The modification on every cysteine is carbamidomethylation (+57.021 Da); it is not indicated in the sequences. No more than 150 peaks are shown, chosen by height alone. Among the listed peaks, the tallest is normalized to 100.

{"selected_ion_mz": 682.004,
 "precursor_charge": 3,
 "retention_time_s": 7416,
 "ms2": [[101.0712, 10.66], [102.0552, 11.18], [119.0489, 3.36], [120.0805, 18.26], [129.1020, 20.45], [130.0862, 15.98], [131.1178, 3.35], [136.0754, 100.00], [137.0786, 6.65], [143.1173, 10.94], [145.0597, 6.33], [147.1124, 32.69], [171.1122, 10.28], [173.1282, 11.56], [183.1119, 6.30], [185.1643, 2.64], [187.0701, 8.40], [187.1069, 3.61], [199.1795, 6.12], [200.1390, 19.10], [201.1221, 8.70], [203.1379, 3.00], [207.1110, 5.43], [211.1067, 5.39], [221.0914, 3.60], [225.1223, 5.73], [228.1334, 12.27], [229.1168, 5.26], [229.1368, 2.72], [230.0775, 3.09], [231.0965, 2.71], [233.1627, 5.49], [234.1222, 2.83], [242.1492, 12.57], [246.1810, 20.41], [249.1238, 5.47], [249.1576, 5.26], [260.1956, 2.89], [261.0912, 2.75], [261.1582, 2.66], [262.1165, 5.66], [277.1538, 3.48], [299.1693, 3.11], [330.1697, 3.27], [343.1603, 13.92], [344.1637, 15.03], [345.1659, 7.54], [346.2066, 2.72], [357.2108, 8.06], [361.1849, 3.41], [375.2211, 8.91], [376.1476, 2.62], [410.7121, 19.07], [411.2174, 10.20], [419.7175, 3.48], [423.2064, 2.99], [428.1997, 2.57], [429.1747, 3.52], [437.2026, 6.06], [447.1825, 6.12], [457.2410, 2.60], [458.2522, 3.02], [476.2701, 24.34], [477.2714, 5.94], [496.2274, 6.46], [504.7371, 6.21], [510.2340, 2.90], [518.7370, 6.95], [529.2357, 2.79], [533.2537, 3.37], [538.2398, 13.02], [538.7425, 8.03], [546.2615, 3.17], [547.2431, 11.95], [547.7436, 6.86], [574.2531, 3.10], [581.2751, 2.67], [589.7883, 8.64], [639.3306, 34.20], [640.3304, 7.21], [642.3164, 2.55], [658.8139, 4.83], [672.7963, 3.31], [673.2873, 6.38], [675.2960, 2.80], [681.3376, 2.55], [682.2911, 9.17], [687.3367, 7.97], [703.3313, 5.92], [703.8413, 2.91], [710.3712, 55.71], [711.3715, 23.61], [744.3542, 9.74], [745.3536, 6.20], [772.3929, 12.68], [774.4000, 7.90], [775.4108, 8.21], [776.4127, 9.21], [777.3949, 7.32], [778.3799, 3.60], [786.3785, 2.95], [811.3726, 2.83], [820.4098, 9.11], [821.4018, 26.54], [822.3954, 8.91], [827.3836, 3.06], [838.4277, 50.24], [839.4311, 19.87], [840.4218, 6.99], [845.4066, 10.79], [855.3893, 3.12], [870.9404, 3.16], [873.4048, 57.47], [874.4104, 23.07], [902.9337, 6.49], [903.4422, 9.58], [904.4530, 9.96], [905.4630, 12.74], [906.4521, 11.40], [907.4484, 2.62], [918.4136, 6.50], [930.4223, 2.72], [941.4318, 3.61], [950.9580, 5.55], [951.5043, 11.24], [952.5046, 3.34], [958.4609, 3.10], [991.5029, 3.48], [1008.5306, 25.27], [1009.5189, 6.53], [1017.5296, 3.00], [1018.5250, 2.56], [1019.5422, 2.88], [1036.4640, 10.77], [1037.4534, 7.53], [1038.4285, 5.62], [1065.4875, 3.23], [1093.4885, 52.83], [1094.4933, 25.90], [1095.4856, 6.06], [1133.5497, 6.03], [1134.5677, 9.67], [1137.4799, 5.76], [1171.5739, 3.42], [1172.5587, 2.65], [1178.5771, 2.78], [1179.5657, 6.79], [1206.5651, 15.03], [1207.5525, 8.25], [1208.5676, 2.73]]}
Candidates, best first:
1. SGSGRELGEYGLQAYTEVK	confident
Formula: C88H138N24O32
Monoisotopic mass: 2042.9909 Da
Explained intensity: 66%
Bond coverage: 14 of 18
Protein match: Aldehyde dehydrogenase, mitochondrial (ALDH2, P05091)
Position in protein: 488-506
Protein's organism: Homo sapiens
Observed mass: 2042.990 Da
Order not fixed by the main ion series: S1-G2, S3-E6
Explained peaks:
immonium Y 136.0754
b9 873.4048
y6 710.3712
b11 1093.4885
y7 838.4277
y5 639.3306
y1 147.1124
y7-17 821.4018
b11 iso1 1094.4933
y9 1008.5306
y4 476.2701
y6 iso1 711.3715
b9 iso1 874.4104
y1-18 129.1020
y2 246.1810
y7 iso1 839.4311
y7-18^2+ 410.7121
y1-17 130.0862
b12 1206.5651
b11-18^2+ 538.2398
int LQ 242.1492
b11^2+ 547.2431
y8 951.5043
immonium E 102.0552
int LG-28 143.1173
a9 845.4066
b10 1036.4640
immonium Q 101.0712
int LG 171.1122
y7-18^2+ iso1 411.2174
b8 744.3542
y7-18 820.4098
y3 375.2211
int EV-28 201.1221
int GE 187.0701
y3-18 357.2108
b11-18^2+ iso1 538.7425
b7 687.3367
y5 iso1 640.3304
b10^2+ 518.7370
b11^2+ iso1 547.7436
immonium Y iso1 137.0786
b2 145.0597
b8 iso1 745.3536
b9^2+ 437.2026
y4 iso1 477.2714
b14^2+ 703.3313
int EV-18 211.1067
int EV 229.1168
b13-18^2+ 658.8139
int YG 221.0914
y7^2+ 419.7175
y9-17 991.5029
y10 1171.5739
y8 iso1 952.5046
a11 1065.4875
a6 546.2615
b9-18 855.3893
int GLQ 299.1693
b6 574.2531
y4-18 458.2522
a12 1178.5771
int TE 231.0965
b9-18^2+ 428.1997
y11-17^2+ 642.3164

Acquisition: Organism of origin: Homo sapiens. The sample: material: colorectal tissue, microdissected cells (FFPE); clinical group: normal mucosa. Fragmentation = HCD.